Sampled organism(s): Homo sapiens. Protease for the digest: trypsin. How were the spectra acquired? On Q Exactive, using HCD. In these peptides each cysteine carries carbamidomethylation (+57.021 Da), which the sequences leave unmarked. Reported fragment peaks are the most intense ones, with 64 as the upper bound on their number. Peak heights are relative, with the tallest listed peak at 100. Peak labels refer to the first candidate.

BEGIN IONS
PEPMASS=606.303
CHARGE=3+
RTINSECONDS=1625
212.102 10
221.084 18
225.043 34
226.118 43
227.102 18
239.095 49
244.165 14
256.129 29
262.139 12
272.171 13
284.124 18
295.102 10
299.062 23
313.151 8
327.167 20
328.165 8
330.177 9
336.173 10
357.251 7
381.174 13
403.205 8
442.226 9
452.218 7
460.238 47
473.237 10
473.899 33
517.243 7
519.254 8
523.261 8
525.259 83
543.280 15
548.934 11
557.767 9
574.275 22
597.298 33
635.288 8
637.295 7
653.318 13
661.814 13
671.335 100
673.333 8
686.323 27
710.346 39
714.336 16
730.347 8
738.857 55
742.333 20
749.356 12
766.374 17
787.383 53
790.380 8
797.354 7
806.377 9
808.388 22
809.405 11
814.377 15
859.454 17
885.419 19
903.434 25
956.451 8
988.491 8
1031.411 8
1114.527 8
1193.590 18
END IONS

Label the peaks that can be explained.
262.139 y2
460.238 y4
671.335 y6
336.173 y6++
808.388 y7
1193.590 y12
597.298 y12++
661.814 y13++
710.346 y14++
738.857 y15++
787.383 y16++
525.259 y16+++
548.934 y17+++
442.226 y4-H2O
653.318 y6-H2O
327.167 y6-H2O++
790.380 y7-H2O
730.347 y15-NH3++
226.118 b3-H2O
212.102 int(PN)
227.102 int(PE)
284.124 int(GPE)
313.151 int(NPT)
381.174 int(PGPE)

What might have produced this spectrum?
ATAPGPEGGGTLHPNPTDK
Est. probability: 99%